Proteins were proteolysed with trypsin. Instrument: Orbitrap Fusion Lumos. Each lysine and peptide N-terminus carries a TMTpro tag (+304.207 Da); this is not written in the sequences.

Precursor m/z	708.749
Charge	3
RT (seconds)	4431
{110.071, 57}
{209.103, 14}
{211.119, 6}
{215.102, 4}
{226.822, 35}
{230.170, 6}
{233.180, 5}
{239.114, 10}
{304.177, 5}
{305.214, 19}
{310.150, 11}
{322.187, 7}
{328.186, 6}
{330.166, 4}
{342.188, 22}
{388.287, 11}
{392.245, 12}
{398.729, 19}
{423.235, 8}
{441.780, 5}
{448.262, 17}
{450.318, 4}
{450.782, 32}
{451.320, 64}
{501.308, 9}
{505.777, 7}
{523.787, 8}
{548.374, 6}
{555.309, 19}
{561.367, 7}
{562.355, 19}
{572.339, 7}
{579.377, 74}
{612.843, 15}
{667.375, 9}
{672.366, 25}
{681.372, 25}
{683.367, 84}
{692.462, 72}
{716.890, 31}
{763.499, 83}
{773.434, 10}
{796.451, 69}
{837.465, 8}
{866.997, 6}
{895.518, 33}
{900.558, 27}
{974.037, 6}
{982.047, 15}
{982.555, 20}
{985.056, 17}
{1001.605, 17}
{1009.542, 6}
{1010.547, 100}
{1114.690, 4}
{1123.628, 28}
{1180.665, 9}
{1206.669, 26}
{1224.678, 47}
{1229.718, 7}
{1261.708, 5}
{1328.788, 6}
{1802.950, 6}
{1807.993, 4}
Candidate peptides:
* SYQIVDITHAIQK - 99%
Intensity explained: 82% | Bond coverage: 12 of 12 | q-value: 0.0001 | Observed mass: 2123.225 Da | Order taken from the database: none
Assigned peaks:
y1 +K	451.32
y2 +Q	579.38
y3 +I	692.46
y4 +A	763.50
y5 +H	900.56
y5²⁺	450.78
y6 +T	1001.61
y6²⁺	501.31
y7 +I	1114.69
y8 +D	1229.72
y9 +V	1328.79
y12²⁺ +YQI	867.00
b1 +S	392.25
b2 +Y	555.31
b3 +Q	683.37
b4 +I	796.45
b5 +V	895.52
b6 +D	1010.55
b7 +I	1123.63
b8 +T	1224.68
b9²⁺ +H	681.37
b10²⁺ +A	716.89
b11²⁺ +I	773.43
b12²⁺ +Q	837.47
y2-H2O	561.37
y2-NH3	562.36
b8-H2O	1206.67
b9-H2O²⁺	672.37
a6	982.56
internal HA	209.10
internal TH-CO	211.12
internal VD	215.10
internal TH	239.11
internal THA	310.15
internal HAI	322.19
internal IVD	328.19
internal DIT	330.17
internal ITHA	423.24
imm(H)	110.07
tag ion	305.21